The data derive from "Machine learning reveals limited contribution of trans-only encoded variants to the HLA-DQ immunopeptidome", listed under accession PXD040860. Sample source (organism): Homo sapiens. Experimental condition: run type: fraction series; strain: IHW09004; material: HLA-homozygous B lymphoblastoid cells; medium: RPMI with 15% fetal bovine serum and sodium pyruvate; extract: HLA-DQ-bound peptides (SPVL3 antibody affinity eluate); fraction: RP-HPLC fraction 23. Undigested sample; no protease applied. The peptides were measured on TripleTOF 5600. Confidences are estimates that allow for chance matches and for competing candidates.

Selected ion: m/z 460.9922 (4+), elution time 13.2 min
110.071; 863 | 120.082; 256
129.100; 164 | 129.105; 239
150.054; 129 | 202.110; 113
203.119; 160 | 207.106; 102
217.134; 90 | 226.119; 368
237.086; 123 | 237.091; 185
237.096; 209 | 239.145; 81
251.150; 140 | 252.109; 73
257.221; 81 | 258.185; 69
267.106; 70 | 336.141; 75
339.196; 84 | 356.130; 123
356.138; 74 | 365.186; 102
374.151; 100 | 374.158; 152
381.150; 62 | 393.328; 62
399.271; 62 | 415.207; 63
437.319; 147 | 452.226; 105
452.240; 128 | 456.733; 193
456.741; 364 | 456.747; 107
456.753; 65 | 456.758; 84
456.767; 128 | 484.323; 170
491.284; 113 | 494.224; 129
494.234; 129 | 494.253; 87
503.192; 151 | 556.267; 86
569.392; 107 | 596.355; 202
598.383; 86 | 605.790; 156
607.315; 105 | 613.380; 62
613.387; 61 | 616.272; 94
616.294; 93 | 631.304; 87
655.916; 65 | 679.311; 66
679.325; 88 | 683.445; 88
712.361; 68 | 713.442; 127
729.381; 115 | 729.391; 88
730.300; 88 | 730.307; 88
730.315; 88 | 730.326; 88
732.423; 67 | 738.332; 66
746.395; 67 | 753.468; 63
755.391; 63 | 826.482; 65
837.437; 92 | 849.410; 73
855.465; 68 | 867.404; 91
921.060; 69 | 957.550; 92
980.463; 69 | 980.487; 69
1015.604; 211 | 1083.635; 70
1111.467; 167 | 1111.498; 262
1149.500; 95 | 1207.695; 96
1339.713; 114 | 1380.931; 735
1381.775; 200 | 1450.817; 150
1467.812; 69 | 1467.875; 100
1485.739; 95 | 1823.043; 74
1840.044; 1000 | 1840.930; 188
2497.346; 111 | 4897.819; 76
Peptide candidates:
#1 KNLKFVMLHNLEHSM (0.99)
Modified residues: none
Chemical formula: C82H133N23O21S2
Calculated monoisotopic mass: 1839.9488 Da
Precursor mass error: -4.9 ppm
Matched intensity: 33%
Cleavages seen: 11 of 14
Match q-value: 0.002
Species: Homo sapiens
Observed mass: 1839.940 Da
Ions assigned:
y1	150.054
y2	237.091
y3	374.151
y4	503.192
y5	616.272
y6	730.315
y8	980.463
y9	1111.498
y9++	556.267
y10++	605.790
y11++	679.325
y12	1485.739
b4	484.323
b12	1467.812
y3-H2O	356.138
b2-NH3	226.119
b3-NH3	339.196
b5-H2O	613.380
b6-NH3	713.442
b8-NH3	957.550
b10-H2O	1207.695
b12-NH3	1450.817
b14-H2O++	837.437
precursor-NH3++++	456.741
int. HNLE	494.234
imm. H	110.071
imm. F	120.082